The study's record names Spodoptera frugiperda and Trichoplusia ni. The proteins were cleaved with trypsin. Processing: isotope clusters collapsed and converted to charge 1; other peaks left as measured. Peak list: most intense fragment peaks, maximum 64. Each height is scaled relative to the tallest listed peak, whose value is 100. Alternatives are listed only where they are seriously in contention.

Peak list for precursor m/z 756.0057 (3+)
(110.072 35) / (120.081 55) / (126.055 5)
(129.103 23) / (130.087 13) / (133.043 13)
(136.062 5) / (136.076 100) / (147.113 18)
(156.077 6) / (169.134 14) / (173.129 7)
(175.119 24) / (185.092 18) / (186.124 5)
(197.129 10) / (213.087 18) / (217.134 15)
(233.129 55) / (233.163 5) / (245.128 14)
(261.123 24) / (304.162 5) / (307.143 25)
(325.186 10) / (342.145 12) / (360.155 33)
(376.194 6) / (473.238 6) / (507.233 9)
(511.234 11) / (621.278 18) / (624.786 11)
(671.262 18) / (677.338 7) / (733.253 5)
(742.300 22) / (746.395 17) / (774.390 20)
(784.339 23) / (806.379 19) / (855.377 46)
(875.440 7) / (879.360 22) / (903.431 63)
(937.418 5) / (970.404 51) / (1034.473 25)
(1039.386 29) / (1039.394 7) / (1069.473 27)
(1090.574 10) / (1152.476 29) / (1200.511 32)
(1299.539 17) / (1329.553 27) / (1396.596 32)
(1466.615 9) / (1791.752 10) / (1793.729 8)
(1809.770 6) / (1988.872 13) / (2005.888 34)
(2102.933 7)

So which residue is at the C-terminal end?
R (arginine).

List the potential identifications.
1. YPPVQNTHEMVDAYNMNSR | 0.99

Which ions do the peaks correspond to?
110.072 [imm(H)], 136.076 [imm(Y)], 169.134 [internal PV-CO], 175.119 [y1], 197.129 [internal PV], 233.129 [a2], 261.123 [b2], 325.186 [internal PVQ], 376.194 [y3], 507.233 [y4], 621.278 [y5], 677.338 [internal PVQNTH], 784.339 [y6], 855.377 [y7], 970.404 [y8], 1069.473 [y9], 1200.511 [y10], 1329.553 [y11], 1466.615 [y12], 1791.752 [y15-H2O], 1809.770 [y15], 1988.872 [y17-NH3], 2005.888 [y17], 2102.933 [y18]

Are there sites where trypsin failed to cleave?
No, none.

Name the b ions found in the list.
b2.

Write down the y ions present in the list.
y1, y3, y4, y5, y6, y7, y8, y9, y10, y11, y12, y15, y17 and y18.